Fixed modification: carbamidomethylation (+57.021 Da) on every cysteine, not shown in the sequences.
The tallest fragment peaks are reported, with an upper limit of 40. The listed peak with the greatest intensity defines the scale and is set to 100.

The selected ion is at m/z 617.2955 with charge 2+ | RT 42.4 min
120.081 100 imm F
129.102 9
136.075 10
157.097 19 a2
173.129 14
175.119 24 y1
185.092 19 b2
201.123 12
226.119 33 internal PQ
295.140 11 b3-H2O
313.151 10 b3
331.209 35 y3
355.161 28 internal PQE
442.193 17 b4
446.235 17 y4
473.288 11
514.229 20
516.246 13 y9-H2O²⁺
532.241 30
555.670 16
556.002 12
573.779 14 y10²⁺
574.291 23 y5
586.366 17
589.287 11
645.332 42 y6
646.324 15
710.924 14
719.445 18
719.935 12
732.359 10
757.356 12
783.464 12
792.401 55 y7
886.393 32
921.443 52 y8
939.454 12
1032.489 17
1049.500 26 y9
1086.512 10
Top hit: SPQEFAQDVGR 99%
Modifications: none
Calculated mass: 1232.5786 Da
Intensity explained: 62%
Bond coverage: 9 of 10
Organism: Homo sapiens
Measured neutral mass: 1232.576 Da
Residues the ladder does not order: V9-G10

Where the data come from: The sample was sourced from Homo sapiens. Fragmentation used: HCD.